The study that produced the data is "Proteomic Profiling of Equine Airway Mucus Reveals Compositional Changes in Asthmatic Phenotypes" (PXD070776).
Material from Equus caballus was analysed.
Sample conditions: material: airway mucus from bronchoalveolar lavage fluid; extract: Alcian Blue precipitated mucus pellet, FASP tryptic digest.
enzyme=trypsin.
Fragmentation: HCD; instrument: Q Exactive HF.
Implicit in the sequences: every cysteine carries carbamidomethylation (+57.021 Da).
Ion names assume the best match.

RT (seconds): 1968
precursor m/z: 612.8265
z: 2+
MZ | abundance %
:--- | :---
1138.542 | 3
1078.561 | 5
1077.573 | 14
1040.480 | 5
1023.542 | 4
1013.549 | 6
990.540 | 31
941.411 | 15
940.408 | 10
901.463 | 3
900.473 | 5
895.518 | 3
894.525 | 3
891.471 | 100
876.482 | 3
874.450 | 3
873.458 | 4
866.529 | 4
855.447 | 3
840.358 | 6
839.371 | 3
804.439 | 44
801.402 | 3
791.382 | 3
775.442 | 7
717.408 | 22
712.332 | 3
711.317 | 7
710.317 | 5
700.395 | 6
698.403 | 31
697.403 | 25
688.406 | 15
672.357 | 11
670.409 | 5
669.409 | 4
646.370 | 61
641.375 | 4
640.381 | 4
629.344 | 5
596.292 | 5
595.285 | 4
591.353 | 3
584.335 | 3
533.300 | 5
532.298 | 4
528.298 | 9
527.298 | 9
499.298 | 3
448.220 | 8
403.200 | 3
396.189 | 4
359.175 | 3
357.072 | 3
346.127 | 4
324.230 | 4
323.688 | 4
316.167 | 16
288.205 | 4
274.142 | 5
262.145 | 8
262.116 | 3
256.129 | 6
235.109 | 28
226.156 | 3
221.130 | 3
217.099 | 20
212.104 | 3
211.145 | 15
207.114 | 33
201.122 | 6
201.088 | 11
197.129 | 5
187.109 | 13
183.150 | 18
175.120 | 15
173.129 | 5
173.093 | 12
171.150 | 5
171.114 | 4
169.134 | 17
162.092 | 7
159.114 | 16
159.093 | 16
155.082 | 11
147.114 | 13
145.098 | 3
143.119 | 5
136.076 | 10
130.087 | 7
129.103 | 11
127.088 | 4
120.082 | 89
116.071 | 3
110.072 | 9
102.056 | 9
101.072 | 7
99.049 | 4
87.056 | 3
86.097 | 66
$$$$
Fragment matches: y1 (175.120), y2 (288.205), y5 (646.370), y5^2+ (323.688), y6 (717.408), y7 (804.439), y8 (891.471), y9 (990.540), y10 (1077.573), b2 (235.109), y5-NH3 (629.344), y8-H2O (873.458), y8-NH3 (874.450), b2-H2O (217.099), b3-H2O (316.167), b4-H2O (403.200), a2 (207.114), internal-SV-CO (159.114), internal-SV (187.109), internal-PN (212.104), internal-SAP (256.129), internal-SVS (274.142), internal-PNF (359.175), imm L/I (86.097), imm N (87.056), imm F (120.082)
Peptide: FSVSSAPNFLR [very strong]
Theoretical neutral mass: 1223.6299 Da; Intensity explained: 54%; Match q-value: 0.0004; Organism: Equus caballus; Neutral mass: 1223.638 Da; Order not fixed by the main ion series: P7-F9
Looks chimeric with: LREQLGPVTQDFWDK, 3+, precursor 611.32. Ions: y1 (147.114), y3 (448.220), b4 (527.298), b5 (640.381), b6 (697.403), y5 (710.317)